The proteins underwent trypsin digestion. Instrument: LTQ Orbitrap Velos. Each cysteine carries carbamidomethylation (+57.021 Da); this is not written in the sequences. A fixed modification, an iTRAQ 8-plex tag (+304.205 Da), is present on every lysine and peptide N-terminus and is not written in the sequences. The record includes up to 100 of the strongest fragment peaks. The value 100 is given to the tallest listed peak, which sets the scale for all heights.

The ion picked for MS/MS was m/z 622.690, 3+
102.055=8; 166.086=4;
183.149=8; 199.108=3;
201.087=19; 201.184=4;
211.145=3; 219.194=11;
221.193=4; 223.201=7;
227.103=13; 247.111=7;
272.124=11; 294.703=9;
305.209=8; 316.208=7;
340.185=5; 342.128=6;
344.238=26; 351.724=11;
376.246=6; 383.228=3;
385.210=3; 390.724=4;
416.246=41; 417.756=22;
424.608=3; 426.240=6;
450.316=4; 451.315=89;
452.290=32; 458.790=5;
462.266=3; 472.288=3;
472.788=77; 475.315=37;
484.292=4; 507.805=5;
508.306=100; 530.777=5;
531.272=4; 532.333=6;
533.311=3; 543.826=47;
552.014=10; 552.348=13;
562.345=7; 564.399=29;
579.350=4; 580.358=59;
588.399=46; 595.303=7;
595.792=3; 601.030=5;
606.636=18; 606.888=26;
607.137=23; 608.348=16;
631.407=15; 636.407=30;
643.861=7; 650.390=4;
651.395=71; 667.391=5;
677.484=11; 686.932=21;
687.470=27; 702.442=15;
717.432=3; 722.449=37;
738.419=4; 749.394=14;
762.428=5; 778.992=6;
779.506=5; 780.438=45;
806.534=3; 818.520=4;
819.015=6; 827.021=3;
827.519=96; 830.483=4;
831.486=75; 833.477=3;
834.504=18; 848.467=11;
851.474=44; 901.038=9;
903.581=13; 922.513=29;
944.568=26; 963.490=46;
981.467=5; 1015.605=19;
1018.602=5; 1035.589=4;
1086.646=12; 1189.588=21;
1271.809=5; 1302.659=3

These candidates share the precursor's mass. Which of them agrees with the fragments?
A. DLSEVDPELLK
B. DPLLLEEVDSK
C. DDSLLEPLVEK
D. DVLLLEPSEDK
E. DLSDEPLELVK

Final answer: A, DLSEVDPELLK.

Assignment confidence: 99%
Matched peaks:
m/z 451.315: y1 +K
m/z 564.399: y2 +L
m/z 677.484: y3 +L
m/z 806.534: y4 +E
m/z 903.581: y5 +P
m/z 452.290: y5++
m/z 1018.602: y6 +D
m/z 416.246: y8+++ +EV
m/z 749.394: b4
m/z 848.467: b5 +V
m/z 963.490: b6 +D
m/z 1189.588: b8 +PE
m/z 1302.659: b9 +L
m/z 102.055: Imm-E
m/z 305.209: whole tag